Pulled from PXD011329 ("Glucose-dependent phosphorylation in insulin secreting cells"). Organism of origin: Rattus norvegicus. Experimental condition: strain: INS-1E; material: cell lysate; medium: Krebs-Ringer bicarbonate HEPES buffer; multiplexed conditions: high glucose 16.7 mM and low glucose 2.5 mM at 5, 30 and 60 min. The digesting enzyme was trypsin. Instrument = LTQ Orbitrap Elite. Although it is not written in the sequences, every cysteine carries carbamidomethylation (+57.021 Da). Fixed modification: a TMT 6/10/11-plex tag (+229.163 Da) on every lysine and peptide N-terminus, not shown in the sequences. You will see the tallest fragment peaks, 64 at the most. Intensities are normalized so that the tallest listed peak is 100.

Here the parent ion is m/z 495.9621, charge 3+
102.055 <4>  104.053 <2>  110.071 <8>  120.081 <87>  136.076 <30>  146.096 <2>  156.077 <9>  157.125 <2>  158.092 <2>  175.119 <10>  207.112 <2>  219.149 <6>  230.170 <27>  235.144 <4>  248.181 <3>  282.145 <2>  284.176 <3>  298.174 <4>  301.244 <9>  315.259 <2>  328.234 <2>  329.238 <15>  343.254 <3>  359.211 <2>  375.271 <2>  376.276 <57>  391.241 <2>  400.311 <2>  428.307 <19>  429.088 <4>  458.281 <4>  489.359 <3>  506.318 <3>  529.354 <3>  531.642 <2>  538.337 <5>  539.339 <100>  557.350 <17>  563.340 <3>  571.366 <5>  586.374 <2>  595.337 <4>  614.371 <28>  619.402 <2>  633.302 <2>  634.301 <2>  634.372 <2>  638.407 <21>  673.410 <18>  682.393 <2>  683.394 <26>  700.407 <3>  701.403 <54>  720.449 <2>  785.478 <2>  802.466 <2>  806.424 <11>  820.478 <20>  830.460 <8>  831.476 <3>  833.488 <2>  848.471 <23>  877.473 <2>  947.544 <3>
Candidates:
1. VVEGSFVYK	99%
Molecular formula: C65[13C]8H114N12[15N]2O18; Calculated mass: 1484.8645 Da; Error: +0.0 ppm; Intensity explained: 80%; Cleavages seen: 8 of 8; Protein: Rab GDP dissociation inhibitor alpha (Gdi1, P50398); Taxon: Rattus norvegicus; Neutral mass: 1484.864 Da
Identified fragments:
imm. E: 102.055
imm. F: 120.081
imm. Y: 136.076
cleaved tag: 230.170
a(1): 301.244
b(1): 329.238
y(1): 376.276
a(2): 400.311
b(2): 428.307
a(3): 529.354
y(2): 539.339
b(3): 557.350
a(4): 586.374
b(4): 614.371
y(3): 638.407
a(5): 673.410
b(5)-H2O: 683.394
b(5): 701.403
y(4): 785.478
a(6): 820.478
b(6)-H2O: 830.460
b(6): 848.471
b(7): 947.544